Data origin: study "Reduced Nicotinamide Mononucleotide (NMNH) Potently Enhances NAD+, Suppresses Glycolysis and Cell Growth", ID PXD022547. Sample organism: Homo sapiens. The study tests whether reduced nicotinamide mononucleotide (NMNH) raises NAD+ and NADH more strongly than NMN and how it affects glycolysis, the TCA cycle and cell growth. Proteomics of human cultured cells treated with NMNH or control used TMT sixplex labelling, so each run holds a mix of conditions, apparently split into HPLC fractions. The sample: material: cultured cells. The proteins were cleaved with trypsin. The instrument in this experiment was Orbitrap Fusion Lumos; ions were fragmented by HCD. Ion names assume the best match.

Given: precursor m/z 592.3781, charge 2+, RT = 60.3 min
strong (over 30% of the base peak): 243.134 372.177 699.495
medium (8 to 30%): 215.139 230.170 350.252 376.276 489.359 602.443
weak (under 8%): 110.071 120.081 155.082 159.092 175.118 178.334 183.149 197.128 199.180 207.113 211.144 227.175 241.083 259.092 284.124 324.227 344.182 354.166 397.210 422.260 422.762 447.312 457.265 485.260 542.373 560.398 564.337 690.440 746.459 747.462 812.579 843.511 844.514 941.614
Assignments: 376.28 y1, 489.36 y2, 602.44 y3, 699.50 y4, 350.25 y4++, 812.58 y5, 243.13 b2, 372.18 b3, 485.26 b4, 354.17 b3-H2O, 215.14 a2, 344.18 a3, 457.27 a4, 183.15 IP-CO internal, 199.18 LI-CO internal, 211.14 IP internal, 227.18 LI internal, 241.08 EE-H2O internal, 259.09 EE internal, 324.23 IPL internal, 230.17 whole tag
Best candidate: LEEIPLIK[TMT6plex] - 0.99
Calculated monoisotopic mass: 1182.7427 Da
Share of listed intensity explained: 83%
Bond coverage: 6 of 7
Organism: Homo sapiens
Neutral mass: 1182.742 Da